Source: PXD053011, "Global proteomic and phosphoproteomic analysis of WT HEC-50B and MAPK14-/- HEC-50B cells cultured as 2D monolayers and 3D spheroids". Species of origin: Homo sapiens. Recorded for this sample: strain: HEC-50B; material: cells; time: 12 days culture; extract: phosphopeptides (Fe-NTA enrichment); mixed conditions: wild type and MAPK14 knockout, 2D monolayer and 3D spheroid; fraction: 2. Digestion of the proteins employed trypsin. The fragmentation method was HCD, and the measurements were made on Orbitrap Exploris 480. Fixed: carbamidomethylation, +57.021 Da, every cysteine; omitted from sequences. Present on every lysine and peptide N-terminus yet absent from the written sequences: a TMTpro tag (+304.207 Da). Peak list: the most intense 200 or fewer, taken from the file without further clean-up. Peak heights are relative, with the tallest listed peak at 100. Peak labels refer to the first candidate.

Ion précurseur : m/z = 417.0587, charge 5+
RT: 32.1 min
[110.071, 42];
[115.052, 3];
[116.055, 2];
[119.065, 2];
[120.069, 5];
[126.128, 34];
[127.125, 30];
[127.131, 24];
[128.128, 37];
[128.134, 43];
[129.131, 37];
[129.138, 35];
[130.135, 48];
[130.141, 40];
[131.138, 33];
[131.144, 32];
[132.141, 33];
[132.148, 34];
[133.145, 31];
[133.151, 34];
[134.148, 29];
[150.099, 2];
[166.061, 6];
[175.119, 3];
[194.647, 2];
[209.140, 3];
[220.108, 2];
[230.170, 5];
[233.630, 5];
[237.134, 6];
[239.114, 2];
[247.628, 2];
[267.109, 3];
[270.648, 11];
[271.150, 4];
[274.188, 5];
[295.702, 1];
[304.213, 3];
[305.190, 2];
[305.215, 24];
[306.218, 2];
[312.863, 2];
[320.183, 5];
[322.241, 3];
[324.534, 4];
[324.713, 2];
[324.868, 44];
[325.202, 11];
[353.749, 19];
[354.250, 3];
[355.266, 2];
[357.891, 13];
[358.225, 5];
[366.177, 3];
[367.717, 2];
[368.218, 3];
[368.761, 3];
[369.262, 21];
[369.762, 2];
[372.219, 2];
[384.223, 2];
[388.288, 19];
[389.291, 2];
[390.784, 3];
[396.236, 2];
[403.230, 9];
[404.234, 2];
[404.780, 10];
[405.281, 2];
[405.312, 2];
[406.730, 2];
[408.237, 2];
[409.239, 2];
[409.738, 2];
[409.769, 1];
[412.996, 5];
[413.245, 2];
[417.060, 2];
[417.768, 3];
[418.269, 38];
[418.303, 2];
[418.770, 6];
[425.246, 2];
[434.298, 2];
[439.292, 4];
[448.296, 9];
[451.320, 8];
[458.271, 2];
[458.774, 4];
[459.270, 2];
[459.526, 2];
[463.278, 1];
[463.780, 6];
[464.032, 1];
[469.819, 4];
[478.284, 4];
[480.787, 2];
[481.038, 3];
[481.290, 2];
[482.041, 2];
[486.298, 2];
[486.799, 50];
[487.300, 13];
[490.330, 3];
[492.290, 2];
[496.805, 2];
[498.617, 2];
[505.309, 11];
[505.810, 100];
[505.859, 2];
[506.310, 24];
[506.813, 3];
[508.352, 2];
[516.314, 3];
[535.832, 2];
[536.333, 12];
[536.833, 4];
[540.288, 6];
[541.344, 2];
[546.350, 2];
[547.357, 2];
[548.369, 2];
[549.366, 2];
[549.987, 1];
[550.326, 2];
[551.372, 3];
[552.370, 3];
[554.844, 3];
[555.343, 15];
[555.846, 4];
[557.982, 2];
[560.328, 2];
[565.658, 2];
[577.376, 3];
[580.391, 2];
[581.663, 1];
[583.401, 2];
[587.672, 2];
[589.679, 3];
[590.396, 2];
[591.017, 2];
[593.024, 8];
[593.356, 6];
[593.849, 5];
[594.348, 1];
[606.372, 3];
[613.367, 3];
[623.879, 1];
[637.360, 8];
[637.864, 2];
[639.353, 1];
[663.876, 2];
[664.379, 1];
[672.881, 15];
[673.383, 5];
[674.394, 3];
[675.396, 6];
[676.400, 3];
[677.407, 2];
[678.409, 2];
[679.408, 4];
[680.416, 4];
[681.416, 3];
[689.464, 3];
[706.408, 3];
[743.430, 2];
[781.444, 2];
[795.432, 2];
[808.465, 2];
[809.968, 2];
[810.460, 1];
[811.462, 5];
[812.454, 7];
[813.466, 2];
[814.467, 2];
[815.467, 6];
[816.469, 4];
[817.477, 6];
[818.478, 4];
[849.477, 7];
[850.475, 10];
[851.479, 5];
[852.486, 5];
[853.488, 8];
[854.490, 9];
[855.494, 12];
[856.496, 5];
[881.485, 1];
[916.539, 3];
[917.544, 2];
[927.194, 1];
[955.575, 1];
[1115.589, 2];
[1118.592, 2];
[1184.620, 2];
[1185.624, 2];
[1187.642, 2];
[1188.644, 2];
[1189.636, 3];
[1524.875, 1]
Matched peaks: y1 +K (451.320); y2++ +R (304.213); y3++ +V (353.749); y5++ +HE (486.799); y5+++ (324.868); y6++ +V (536.333); y6+++ (357.891); y7++ +D (593.849); y7+++ (396.236); y8++ +S (637.360); y8+++ (425.246); y9++ +A (672.881); b1++ +K (369.262); b2++ +A (404.780); b3++ +S (448.296); b4++ +D (505.810); b5++ +V (555.343); b6++ +H (623.879); b7+++ +E (459.270); b8+++ +V (492.290); y2-NH3 (590.396); y2-NH3++ (295.702); y3-NH3 (689.464); y5-NH3++ (478.284); y9-H2O++ (663.876); b3-H2O++ (439.292); b4-H2O++ (496.805); prec^5 (417.060); int VH-CO (209.140); int VH (237.134); int HE-CO (239.114); int HE (267.109); int VHE (366.177); immonium H (110.071); tag ion (305.215); reporter (126.128); reporter (127.125); reporter (127.131); reporter (128.128); reporter (128.134); reporter (129.131); reporter (129.138); reporter (130.135); reporter (130.141); reporter (131.138); reporter (131.144); reporter (132.141); reporter (132.148); reporter (133.145); reporter (133.151); reporter (134.148); tag ion iso1 (306.218); y5+++ iso1 (325.202); y3++ iso1 (354.250); y6+++ iso1 (358.225); b1++ iso1 (369.762); b2++ iso1 (405.281); y5++ iso1 (487.300); b4++ iso1 (506.310); b4++ iso2 (506.813); y6++ iso1 (536.833); b5++ iso1 (555.846); y7++ iso1 (594.348); y8++ iso1 (637.864); y9-H2O++ iso1 (664.379); y9++ iso1 (673.383)
Sequence: KASDVHEVRK, probability 99%
Modifications: only the fixed ones | Molecular formula: C73[13C]21H160N20[15N]6O25 | Calculated monoisotopic mass: 2080.2575 Da | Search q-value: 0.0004 | Order taken from the database: none